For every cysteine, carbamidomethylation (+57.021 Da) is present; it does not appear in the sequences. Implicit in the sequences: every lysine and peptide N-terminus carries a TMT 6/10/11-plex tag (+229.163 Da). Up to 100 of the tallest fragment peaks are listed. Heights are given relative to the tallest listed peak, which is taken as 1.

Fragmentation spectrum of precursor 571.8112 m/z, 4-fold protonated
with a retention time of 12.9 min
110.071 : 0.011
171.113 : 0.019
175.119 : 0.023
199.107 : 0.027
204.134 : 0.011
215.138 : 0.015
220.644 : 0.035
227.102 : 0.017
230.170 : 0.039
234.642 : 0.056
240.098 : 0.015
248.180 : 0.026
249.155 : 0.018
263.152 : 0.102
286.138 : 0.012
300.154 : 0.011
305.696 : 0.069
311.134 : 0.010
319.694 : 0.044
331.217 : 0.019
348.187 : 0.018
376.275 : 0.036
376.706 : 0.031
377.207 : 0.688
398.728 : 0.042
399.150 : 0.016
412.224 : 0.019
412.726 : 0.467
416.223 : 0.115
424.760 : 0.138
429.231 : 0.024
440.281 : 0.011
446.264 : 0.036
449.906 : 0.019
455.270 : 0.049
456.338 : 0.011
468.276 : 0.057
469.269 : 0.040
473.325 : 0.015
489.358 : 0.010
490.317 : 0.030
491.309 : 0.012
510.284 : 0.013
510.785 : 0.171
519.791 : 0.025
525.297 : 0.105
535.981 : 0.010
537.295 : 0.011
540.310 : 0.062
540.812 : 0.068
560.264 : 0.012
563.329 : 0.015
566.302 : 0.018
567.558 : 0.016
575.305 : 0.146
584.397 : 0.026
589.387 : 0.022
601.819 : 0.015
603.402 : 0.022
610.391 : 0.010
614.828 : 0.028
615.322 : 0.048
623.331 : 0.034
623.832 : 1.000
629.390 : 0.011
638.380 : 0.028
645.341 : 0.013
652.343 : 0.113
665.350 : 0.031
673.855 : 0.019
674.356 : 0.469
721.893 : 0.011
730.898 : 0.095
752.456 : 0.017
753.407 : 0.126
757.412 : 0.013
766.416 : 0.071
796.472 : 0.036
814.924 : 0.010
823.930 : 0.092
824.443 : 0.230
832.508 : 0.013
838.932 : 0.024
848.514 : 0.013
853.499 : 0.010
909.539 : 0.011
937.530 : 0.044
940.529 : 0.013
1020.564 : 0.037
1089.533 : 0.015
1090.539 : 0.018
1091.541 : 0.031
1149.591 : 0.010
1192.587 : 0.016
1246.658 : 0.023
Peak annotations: 175.119 (y1+), 848.514 (y5+), 424.760 (y5++), 1020.564 (y7+), 510.785 (y7++), 575.305 (y8++), 1246.658 (y9+), 623.832 (y9++), 416.223 (y9+++), 674.356 (y10++), 449.906 (y10+++), 730.898 (y11++), 766.416 (y12++), 823.930 (y13++), 331.217 (b1+), 468.276 (b2+), 234.642 (b2++), 525.297 (b3+), 263.152 (b3++), 638.380 (b4+), 319.694 (b4++), 753.407 (b5+), 377.207 (b5++), 824.443 (b6+), 412.726 (b6++), 937.530 (b7+), 469.269 (b7++), 519.791 (b8++), 629.390 (y3-NH3+), 566.302 (y8-H2O++), 614.828 (y9-H2O++), 615.322 (y9-NH3++), 665.350 (y10-H2O++), 721.893 (y11-H2O++), 757.412 (y12-H2O++), 814.924 (y13-H2O++), 652.343 (b11-H2O++), 440.281 (a2+), 909.539 (a7+), 567.558 (parent-NH3++++), 171.113 (int GL), 199.107 (int TP), 215.138 (int IT), 227.102 (int PE), 286.138 (int GLD), 300.154 (int LDA), 399.150 (int PEGD), 110.071 (imm. H), 230.170 (tag ion)
Suggested sequence: THGLDAITPEGDTTNKR
Est. probability: 99%
Lower-ranked matches: -
Theoretical neutral mass: 2283.2225 Da
Intensity explained: 82%
Bonds covered: 12 of 16
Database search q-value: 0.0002
Protein: Structural maintenance of chromosomes protein (CTHT_0026200, G0S6B9)
Position in protein: 637-653
Taxon: Chaetomium thermophilum
Order not shown by the fragments: G11-D12, T13-K16

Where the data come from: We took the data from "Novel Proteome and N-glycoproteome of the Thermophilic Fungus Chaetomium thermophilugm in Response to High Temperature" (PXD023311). This one is from Thermochaetoides thermophila. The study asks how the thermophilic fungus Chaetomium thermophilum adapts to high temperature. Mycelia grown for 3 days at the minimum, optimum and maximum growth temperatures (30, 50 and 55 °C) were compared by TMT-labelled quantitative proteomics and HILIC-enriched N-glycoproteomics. Experimental condition: strain: CGMCC 3.17990; material: mycelium; medium: CCM medium; time: 3 days growth; temperature: 30, 50 and 55 °C mixed in one TMT set; fraction: 14. The sample was digested using trypsin. Setup: Q Exactive Plus, HCD.